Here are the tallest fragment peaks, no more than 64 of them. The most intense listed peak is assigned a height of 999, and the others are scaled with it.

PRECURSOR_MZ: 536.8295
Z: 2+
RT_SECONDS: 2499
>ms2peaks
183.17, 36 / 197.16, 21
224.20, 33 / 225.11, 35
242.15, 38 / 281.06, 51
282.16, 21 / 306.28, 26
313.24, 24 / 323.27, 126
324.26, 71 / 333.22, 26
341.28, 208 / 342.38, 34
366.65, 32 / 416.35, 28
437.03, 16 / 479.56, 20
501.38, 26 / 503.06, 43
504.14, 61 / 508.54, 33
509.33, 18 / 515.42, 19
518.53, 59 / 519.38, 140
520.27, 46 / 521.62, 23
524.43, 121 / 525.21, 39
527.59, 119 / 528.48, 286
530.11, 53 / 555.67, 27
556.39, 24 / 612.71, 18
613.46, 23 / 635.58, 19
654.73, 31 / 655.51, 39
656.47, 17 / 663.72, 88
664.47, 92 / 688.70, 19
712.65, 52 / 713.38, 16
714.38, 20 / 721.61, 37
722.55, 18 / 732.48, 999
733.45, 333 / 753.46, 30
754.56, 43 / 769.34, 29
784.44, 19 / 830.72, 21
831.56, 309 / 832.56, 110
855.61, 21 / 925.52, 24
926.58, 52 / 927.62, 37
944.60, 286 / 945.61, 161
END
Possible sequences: {"KLVPFAQAAK": 0.99}
PTMs: none
Formula: C51H85N13O12
Protein match: Aminotransferase (aspB, Q18BK6)
Residues the ladder does not order: P4-A6, Q7-A8
Fragment matches: y7 at 732.48, y8 at 831.56, y8++ at 416.35, y9 at 944.60, b2 at 242.15, b3 at 341.28, b6 at 656.47, b8 at 855.61, b9 at 926.58, b2-H2O at 224.20, b2-NH3 at 225.11, b3-H2O at 323.27, a3 at 313.24, precursor-H2O++ at 527.59, y7 iso1 at 733.45, y8 iso1 at 832.56, y9 iso1 at 945.61

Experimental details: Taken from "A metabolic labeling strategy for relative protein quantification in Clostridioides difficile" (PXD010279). Sample source (organism): Clostridioides difficile 630. Experimental condition: strain: 630Δerm; material: cells; extract: cytosolic protein fraction; medium: brain heart infusion (BHI) complex medium; time: late exponential phase; internal standard: 15N-labelled cells grown on 15N-CDCM. Proteins were subjected to digestion with trypsin. Mass spectrometer: LTQ Orbitrap Velos. Fragmentation method: CID. Fragment masses are of low resolution, good to about 0.5 m/z.